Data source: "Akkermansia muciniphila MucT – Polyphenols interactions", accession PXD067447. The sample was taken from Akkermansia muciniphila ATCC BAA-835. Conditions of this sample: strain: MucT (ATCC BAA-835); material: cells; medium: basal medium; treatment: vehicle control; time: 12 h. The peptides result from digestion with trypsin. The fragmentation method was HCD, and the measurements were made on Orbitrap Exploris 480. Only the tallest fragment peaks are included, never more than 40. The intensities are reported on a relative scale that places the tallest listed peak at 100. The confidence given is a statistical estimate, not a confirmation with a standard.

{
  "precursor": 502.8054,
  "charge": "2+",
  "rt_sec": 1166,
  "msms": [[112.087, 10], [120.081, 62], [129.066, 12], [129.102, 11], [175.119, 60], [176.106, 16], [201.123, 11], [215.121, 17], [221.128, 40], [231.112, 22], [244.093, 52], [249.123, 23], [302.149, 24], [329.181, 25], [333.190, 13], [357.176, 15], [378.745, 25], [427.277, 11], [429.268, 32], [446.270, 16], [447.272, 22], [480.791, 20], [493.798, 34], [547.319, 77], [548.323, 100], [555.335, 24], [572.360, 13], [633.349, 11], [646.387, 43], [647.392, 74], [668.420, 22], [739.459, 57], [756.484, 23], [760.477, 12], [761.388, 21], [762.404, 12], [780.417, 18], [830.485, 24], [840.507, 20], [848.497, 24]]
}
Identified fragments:
- 112.087: immonium R-17
- 120.081: immonium F
- 175.119: y1
- 221.128: a2
- 231.112: b2-18
- 249.123: b2
- 302.149: b3-18
- 378.745: y6^2
- 427.277: y3-17
- 429.268: y7^2
- 493.798: precursor-18^2
- 555.335: y4-17
- 572.360: y4
- 668.420: y5-17
- 739.459: y6-17
- 756.484: y6
- 830.485: b7
- 840.507: y7-17
Assignment: FTALQLRR (99%)
Calculated monoisotopic mass: 1003.5927 Da; Matched intensity: 46%; Bonds covered: 4 of 7; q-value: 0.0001; Protein match: NUDIX hydrolase (Amuc_0278, B2UMR4); Residues: 176-183; Organism: Akkermansia muciniphila; Order not shown by the fragments: A3-L4, Q5-R7